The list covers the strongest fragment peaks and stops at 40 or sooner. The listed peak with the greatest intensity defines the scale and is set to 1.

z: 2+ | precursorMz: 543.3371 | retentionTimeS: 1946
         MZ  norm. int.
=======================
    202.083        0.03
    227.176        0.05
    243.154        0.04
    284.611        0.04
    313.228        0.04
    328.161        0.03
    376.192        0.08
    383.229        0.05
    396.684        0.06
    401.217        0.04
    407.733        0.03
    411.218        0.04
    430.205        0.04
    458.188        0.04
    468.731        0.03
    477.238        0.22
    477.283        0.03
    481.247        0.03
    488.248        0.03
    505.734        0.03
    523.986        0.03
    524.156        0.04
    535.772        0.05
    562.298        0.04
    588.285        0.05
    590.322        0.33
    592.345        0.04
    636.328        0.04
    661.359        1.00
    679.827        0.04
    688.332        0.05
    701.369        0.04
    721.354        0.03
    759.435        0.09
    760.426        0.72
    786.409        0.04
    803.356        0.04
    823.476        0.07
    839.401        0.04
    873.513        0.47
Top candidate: VLLVAITSNR
Assignment confidence: moderate, 75%
Other possibilities: VLIVAITSNR - very low, 25%
Measured neutral mass: 1084.660 Da
Fragment annotation for the leading candidate: 661.359 -> y6 | 760.426 -> y7 | 873.513 -> y8 | 590.322 -> y5 | 477.238 -> y4 | 376.192 -> y3 | 227.176 -> int(LL) | 202.083 -> int(SN)

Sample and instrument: Sample species: Flavobacterium sp. F52. Sample details: material: whole cells; medium: minimal A medium with glucose. Digest: trypsin. What were the spectra measured on? Orbitrap Fusion.